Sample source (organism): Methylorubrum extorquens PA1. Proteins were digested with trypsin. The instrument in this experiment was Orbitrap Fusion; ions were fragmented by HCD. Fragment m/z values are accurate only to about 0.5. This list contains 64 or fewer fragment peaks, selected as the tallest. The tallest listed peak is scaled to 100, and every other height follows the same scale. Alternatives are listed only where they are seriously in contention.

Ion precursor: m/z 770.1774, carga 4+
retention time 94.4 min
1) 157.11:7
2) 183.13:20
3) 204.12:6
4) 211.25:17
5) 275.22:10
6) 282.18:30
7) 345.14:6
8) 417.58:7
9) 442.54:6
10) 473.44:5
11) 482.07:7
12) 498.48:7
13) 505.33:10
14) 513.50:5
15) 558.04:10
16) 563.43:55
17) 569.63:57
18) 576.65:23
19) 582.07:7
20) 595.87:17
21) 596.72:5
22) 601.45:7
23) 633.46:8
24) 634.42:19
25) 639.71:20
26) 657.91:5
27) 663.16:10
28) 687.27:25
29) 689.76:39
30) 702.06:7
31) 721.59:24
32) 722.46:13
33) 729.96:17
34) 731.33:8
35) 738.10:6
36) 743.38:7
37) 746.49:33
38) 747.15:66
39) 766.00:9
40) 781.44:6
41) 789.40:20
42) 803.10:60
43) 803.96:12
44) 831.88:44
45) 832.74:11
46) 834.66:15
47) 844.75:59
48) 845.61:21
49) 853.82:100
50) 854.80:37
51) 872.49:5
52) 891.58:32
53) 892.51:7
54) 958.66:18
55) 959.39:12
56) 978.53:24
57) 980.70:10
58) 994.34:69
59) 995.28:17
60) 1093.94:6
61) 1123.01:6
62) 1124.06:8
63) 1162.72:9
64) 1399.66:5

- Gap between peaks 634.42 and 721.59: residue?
  It works out to 87.17, which fits serine (S) (residue mass 87.03).

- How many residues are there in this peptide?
  The peptide has 29 residues.

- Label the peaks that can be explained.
  853.82 -> b15++; 994.34 -> b18++; 803.10 -> b14++; 844.75 -> b15-H2O++; 569.63 -> b15+++; 689.76 -> b12++; 746.49 -> b13++; 891.58 -> y9; 687.27 -> y14++; 978.53 -> y10; 721.59 -> y7; 576.65 -> b10++; 639.71 -> b17+++; 634.42 -> y6; 958.66 -> b17++; 729.96 -> b20+++; 834.66 -> y8; 722.46 -> y7 isotope; 505.33 -> y5; 663.16 -> b18+++; 275.22 -> y3; 766.00 -> parent-H2O++++; 1162.72 -> y12; 892.51 -> y9 isotope; 582.07 -> y12++; 781.44 -> b7; 442.54 -> b4; 204.12 -> y2; 1123.01 -> b21++

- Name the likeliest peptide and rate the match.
  1. LRGDLPERVDLLNITPLALSGLSETEAGK | very high, 99%

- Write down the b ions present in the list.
  b4, b7, b10, b12, b13, b14, b15, b17, b18, b20 and b21.

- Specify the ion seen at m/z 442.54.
  The peak at m/z 442.54 comes from b4, that is, the first 4 residues (LRGD), charge 1+.

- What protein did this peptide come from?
  Formylmethanofuran dehydrogenase subunit C (Mext_1824, A0ABF7PFK3), residues 6 to 34.